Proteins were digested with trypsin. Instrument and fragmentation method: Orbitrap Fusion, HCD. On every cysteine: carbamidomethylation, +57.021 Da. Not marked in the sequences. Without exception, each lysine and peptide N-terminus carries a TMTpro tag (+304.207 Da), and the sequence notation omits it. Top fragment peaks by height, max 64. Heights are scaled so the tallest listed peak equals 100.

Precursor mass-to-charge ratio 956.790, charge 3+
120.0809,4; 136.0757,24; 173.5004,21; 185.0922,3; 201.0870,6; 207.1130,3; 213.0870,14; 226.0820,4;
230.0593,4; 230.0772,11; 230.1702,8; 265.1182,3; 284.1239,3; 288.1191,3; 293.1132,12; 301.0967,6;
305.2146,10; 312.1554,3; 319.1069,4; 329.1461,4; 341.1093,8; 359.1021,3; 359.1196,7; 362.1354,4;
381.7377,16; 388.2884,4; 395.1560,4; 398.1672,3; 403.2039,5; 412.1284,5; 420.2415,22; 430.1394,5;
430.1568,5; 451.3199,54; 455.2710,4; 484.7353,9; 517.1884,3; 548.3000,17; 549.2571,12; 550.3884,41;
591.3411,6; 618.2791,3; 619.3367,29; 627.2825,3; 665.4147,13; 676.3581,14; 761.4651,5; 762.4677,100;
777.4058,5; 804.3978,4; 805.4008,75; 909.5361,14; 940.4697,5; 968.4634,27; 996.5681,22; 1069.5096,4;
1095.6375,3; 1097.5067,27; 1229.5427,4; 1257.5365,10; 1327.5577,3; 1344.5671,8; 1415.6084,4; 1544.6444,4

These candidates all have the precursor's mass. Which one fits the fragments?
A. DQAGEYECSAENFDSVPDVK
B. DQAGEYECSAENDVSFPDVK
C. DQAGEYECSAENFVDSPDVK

Best fit: B
Matches (b and y ions) = 16 for A, 20 for B and 16 for C.

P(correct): 0.99
What each peak is: 120.0809 (immonium F); 136.0757 (immonium Y); 185.0922 (internal-PD-CO); 201.0870 (internal-AE); 213.0870 (internal-PD); 230.0772 (internal-ND); 265.1182 (internal-EY-CO); 288.1191 (internal-SAE); 293.1132 (internal-EY); 301.0967 (internal-CSA-H2O); 305.2146 (cleaved tag); 312.1554 (internal-PDV); 319.1069 (internal-CSA); 329.1461 (internal-NDV); 341.1093 (internal-END-H2O); 359.1196 (internal-END); 381.7377 (y4^2+); 420.2415 (b1); 430.1568 (internal-AEND); 451.3199 (y1); 455.2710 (y5^2+); 548.3000 (b2); 550.3884 (y2); 591.3411 (a3); 619.3367 (b3); 665.4147 (y3); 676.3581 (b4); 762.4677 (y4); 777.4058 (a5); 805.4008 (b5); 909.5361 (y5); 940.4697 (a6); 968.4634 (b6); 996.5681 (y6); 1069.5096 (a7); 1095.6375 (y7); 1097.5067 (b7); 1229.5427 (a8); 1257.5365 (b8); 1344.5671 (b9); 1415.6084 (b10); 1544.6444 (b11)